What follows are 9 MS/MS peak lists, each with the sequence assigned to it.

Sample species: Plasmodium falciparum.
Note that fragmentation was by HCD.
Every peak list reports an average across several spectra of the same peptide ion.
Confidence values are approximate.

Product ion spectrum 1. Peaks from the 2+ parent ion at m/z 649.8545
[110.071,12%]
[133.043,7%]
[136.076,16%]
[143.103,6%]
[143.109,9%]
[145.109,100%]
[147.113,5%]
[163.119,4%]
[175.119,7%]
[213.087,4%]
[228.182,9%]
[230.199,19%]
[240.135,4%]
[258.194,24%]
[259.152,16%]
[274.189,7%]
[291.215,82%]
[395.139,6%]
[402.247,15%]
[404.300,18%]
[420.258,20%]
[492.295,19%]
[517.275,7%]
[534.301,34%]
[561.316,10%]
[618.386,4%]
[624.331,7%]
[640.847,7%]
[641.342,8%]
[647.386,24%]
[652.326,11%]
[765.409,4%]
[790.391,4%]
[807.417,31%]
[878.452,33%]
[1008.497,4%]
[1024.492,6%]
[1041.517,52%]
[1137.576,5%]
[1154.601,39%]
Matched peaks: 291.215 (y1 +K[iTRAQ4plex]), 420.258 (y2 +E), 534.301 (y3 +N), 647.386 (y4 +L), 807.417 (y5 +C[Carbamidomethyl]), 878.452 (y6 +A), 1041.517 (y7 +Y), 258.194 (b1 +[iTRAQ4plex]-I), 492.295 (b3 +YA), 652.326 (b4 +C[Carbamidomethyl]), 765.409 (b5 +L), 1008.497 (b7 +NE), 274.189 (y1-17), 402.247 (y2-18), 517.275 (y3-17), 790.391 (y5-17), 1024.492 (y7-17), 230.199 (a1), 624.331 (a4), 640.847 (prec-18^2), 641.342 (prec-17^2), 395.139 (int(YAC[Carbamidomethyl])), 133.043 (immonium C(cam)), 136.076 (immonium Y), 145.109 (whole tag)
Putative peptide: [iTRAQ4plex]-IYAC[Carbamidomethyl]LNEK[iTRAQ4plex]
Reliability: confident
Modifications: an iTRAQ 4-plex tag on the N-terminus, carbamidomethylation on C4 and an iTRAQ 4-plex tag on K8

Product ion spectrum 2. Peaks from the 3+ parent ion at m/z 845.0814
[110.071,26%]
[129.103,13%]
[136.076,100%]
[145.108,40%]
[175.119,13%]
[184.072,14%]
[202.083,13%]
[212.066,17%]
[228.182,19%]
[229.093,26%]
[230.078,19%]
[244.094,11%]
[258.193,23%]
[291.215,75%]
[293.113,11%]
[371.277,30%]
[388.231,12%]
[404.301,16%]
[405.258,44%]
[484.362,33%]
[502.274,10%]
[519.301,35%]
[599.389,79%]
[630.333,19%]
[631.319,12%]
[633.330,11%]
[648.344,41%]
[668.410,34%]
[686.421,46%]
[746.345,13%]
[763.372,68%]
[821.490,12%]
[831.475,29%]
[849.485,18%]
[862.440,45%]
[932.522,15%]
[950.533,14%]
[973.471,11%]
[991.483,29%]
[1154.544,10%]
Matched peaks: 291.215 (y1 +K[iTRAQ4plex]), 405.258 (y2 +N), 519.301 (y3 +N), 648.344 (y4 +E), 763.372 (y5 +D), 862.440 (y6 +V), 991.483 (y7 +E), 1154.544 (y8 +Y), 258.193 (b1 +[iTRAQ4plex]-L), 371.277 (b2 +L), 484.362 (b3 +L), 599.389 (b4 +D), 686.421 (b5 +S), 849.485 (b6 +Y), 950.533 (b7 +T), 388.231 (y2-17), 502.274 (y3-17), 630.333 (y4-18), 631.319 (y4-17), 746.345 (y5-17), 973.471 (y7-18), 668.410 (b5-18), 831.475 (b6-18), 932.522 (b7-18), 821.490 (a6), 184.072 (int(SN-18)), 202.083 (int(SN)), 229.093 (int(NN)), 244.094 (int(EN)), 293.113 (int(YE)), 136.076 (immonium Y), 145.108 (whole tag)
Putative peptide: [iTRAQ4plex]-LLLDSYTSNNNYEVDENNK[iTRAQ4plex]
Reliability: confident
Modifications: an iTRAQ 4-plex tag on the N-terminus and an iTRAQ 4-plex tag on K19

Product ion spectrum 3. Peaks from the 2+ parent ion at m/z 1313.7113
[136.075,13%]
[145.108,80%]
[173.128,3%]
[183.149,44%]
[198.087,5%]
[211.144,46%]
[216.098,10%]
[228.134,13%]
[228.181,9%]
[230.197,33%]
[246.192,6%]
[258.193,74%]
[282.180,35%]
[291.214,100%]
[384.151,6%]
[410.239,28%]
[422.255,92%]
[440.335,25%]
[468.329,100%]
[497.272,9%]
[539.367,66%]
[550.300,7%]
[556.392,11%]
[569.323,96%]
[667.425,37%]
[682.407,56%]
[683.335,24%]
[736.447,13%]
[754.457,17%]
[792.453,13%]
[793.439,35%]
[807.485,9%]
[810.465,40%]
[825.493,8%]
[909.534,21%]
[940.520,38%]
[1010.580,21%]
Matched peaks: 291.214 (y1 +K[iTRAQ4plex]), 422.255 (y2 +M), 569.323 (y3 +F), 682.407 (y4 +L), 810.465 (y5 +Q), 909.534 (y6 +V), 1010.580 (y7 +T), 258.193 (b1 +[iTRAQ4plex]-L), 468.329 (b3 +PL), 539.367 (b4 +A), 667.425 (b5 +Q), 754.457 (b6 +S), 825.493 (b7 +A), 940.520 (b8 +D), 793.439 (y5-17), 736.447 (b6-18), 807.485 (b7-18), 230.197 (a1), 440.335 (a3), 183.149 (int(PL-28)), 198.087 (int(QS-18)), 211.144 (int(PL)), 216.098 (int(QS)), 228.134 (int(NL)), 282.180 (int(PLA)), 410.239 (int(PLAQ)), 497.272 (int(PLAQS)), 136.075 (immonium Y), 145.108 (whole tag)
Putative peptide: [iTRAQ4plex]-LPLAQSADYGTNLQTVQLFMK[iTRAQ4plex]
Reliability: confident
Modifications: an iTRAQ 4-plex tag on the N-terminus and an iTRAQ 4-plex tag on K21

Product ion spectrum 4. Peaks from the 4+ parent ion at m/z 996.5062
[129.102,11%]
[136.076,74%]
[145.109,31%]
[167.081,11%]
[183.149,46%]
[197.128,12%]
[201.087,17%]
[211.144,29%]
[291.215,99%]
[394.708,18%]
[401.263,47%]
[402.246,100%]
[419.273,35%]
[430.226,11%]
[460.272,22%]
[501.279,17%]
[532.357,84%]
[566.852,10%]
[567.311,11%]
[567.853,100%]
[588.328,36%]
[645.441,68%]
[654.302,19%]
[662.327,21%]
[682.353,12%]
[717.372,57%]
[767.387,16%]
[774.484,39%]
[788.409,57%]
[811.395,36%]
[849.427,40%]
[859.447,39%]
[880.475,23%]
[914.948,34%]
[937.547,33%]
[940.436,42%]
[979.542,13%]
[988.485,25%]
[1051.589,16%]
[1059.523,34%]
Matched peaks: 291.215 (y1 +K[iTRAQ4plex]), 419.273 (y2 +Q), 532.357 (y3 +I), 645.441 (y4 +L), 774.484 (y5 +E), 937.547 (y6 +Y), 1051.589 (y7 +N), 682.353 (b5), 811.395 (b6 +E), 940.436 (b7 +E), 849.427 (b12^2), 914.948 (b13^2 +M), 401.263 (y2-18), 402.246 (y2-17), 460.272 (y6-18^2), 501.279 (b4-18), 183.149 (int(PI-28)), 211.144 (int(PI)), 567.311 (int(K[iTRAQ4plex]MY)), 136.076 (immonium Y), 145.109 (whole tag)
Putative peptide: [iTRAQ4plex]-ISSSYEELEQDK[iTRAQ4plex]MYC[Carbamidomethyl]ITNPIELNYELIQK[iTRAQ4plex]
Reliability: probable
Modifications: an iTRAQ 4-plex tag on the N-terminus, an iTRAQ 4-plex tag on K12, carbamidomethylation on C15 and an iTRAQ 4-plex tag on K29

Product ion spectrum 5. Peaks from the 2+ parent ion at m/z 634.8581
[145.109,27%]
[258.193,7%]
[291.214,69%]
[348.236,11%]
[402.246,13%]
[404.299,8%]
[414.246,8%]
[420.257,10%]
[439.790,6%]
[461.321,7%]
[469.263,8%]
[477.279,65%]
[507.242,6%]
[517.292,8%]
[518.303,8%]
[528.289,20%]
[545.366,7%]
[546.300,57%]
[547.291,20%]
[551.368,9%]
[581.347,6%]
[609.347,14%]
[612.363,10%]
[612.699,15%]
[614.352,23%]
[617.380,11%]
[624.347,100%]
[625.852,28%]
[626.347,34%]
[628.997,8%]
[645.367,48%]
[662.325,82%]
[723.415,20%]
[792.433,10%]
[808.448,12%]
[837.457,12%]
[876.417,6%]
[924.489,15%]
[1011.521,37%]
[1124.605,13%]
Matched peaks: 291.214 (y1 +K[iTRAQ4plex]), 420.257 (y2 +E), 477.279 (y3 +G), 624.347 (y4 +F), 723.415 (y5 +V), 837.457 (y6 +N), 924.489 (y7 +S), 1011.521 (y8 +S), 258.193 (b1 +[iTRAQ4plex]-I), 546.300 (b4 +SSN), 645.367 (b5 +V), 792.433 (b6 +F), 402.246 (y2-18), 414.246 (b3-18), 528.289 (b4-18), 518.303 (a4), 617.380 (a5), 625.852 (prec-18^2), 626.347 (prec-17^2), 145.109 (whole tag)
Putative peptide: [iTRAQ4plex]-ISSNVFGEK[iTRAQ4plex]
Reliability: confident
Modifications: an iTRAQ 4-plex tag on the N-terminus and an iTRAQ 4-plex tag on K9

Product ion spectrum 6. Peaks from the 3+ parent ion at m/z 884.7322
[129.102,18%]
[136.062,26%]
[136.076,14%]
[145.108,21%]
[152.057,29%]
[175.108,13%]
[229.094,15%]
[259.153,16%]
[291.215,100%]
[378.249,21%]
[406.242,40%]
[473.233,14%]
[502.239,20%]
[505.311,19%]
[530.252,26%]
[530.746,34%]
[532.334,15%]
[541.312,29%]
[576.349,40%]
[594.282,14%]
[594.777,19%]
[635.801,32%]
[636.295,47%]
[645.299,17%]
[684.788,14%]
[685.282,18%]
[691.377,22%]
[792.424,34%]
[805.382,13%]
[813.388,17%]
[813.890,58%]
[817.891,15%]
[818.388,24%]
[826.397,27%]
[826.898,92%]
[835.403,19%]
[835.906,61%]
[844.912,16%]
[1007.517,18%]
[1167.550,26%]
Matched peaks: 291.215 (y1 +K[iTRAQ4plex]), 406.242 (y2 +D), 505.311 (y3 +V), 576.349 (y4 +A), 691.377 (y5 +D), 792.424 (y6 +T), 1007.517 (y8 +SQ), 1167.550 (y9 +C[Carbamidomethyl]), 532.334 (b2 +[iTRAQ4plex]-K[iTRAQ4plex]D), 530.252 (b7-98^2), 594.282 (b8-98^2), 684.788 (b9-18^2), 685.282 (b9-17^2), 145.108 (whole tag), 530.746 (b7-98^2+i), 594.777 (b8-98^2+i)
Putative peptide: [iTRAQ4plex]-K[iTRAQ4plex]DNNS[Phospho]DDQTVC[Carbamidomethyl]SQTDAVDK[iTRAQ4plex]
Reliability: confident
Modifications: an iTRAQ 4-plex tag on the N-terminus, an iTRAQ 4-plex tag on K1, phosphorylation on S5, carbamidomethylation on C11 and an iTRAQ 4-plex tag on K19

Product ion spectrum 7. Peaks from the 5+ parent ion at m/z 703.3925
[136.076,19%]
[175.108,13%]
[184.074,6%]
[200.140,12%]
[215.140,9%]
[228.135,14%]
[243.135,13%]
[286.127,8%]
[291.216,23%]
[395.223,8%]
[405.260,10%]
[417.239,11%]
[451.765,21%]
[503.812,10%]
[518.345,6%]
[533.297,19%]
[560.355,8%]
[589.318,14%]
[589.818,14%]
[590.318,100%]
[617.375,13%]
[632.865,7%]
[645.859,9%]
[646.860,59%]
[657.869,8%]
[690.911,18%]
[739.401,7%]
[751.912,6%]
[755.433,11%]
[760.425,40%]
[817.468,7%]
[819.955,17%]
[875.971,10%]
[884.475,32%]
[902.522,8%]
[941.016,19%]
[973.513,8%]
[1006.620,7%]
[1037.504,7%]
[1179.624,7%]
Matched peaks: 291.216 (y1 +K[iTRAQ4plex]), 405.260 (y2 +N), 1006.620 (y6), 503.812 (y6^2), 560.355 (y7^2 +L), 617.375 (y8^2 +N), 690.911 (y9^2 +F), 755.433 (y10^2 +E), 819.955 (y11^2 +E), 884.475 (y12^2 +E), 941.016 (y13^2 +L), 395.223 (b4^2), 902.522 (b5 +L), 451.765 (b5^2), 533.297 (b6^2 +Y), 1179.624 (b7 +N), 590.318 (b7^2), 646.860 (b8^2 +L), 760.425 (b10^2 +LN), 751.912 (b10-17^2), 200.140 (int(NL-28)), 215.140 (int(EL-28)), 228.135 (int(NL)), 243.135 (int(EL)), 136.076 (immonium Y)
Putative peptide: [iTRAQ4plex]-K[iTRAQ4plex]NEELYNLLNILEEEFNLSK[iTRAQ4plex]IENK[iTRAQ4plex]
Reliability: confident
Modifications: an iTRAQ 4-plex tag on the N-terminus, an iTRAQ 4-plex tag on K1, an iTRAQ 4-plex tag on K20 and an iTRAQ 4-plex tag on K24

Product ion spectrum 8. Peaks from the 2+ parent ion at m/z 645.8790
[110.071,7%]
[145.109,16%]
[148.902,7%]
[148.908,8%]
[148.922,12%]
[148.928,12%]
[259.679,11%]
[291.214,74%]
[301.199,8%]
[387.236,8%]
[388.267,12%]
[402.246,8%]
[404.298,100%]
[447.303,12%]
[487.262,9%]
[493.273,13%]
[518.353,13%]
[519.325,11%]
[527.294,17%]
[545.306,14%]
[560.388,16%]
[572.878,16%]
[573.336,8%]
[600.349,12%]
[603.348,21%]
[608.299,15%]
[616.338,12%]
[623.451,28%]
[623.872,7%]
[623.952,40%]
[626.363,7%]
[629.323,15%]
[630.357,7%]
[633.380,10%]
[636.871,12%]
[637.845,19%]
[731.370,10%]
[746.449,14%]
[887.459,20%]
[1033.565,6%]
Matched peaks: 291.214 (y1 +K[iTRAQ4plex]), 404.298 (y2 +I), 519.325 (y3 +D), 746.449 (y5 +VQ), 1033.565 (y8 +EGT), 387.236 (b2 +[iTRAQ4plex]-IE), 545.306 (b4 +GT), 887.459 (b7 +VQD), 630.357 (y4-17), 527.294 (b4-18), 626.363 (b5-18), 636.871 (prec-18^2), 145.109 (whole tag)
Putative peptide: [iTRAQ4plex]-IEGTVQDIK[iTRAQ4plex]
Reliability: confident
Modifications: an iTRAQ 4-plex tag on the N-terminus and an iTRAQ 4-plex tag on K9

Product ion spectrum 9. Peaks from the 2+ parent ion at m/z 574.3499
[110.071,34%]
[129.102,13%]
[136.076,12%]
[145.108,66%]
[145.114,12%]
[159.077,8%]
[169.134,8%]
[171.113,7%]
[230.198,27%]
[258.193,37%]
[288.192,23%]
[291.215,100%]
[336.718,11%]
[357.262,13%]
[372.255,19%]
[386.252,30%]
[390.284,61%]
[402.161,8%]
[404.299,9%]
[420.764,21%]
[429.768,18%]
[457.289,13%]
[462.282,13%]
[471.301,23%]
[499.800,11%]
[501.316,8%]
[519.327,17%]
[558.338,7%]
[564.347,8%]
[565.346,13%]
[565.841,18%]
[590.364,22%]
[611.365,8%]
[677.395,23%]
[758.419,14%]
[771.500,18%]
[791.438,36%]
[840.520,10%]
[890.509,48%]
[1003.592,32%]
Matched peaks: 291.215 (y1 +K[iTRAQ4plex]), 390.284 (y2 +V), 519.327 (y3 +E), 590.364 (y4 +A), 677.395 (y5 +S), 791.438 (y6 +N), 890.509 (y7 +V), 258.193 (b1 +[iTRAQ4plex]-I), 357.262 (b2 +V), 471.301 (b3 +N), 558.338 (b4 +S), 758.419 (b6 +AE), 501.316 (y3-18), 611.365 (b5-18), 230.198 (a1), 565.346 (prec-18^2), 565.841 (prec-17^2), 159.077 (int(SA)), 402.161 (int(NSAE)), 145.108 (whole tag)
Putative peptide: [iTRAQ4plex]-IVNSAEVK[iTRAQ4plex]
Reliability: confident
Modifications: an iTRAQ 4-plex tag on the N-terminus and an iTRAQ 4-plex tag on K8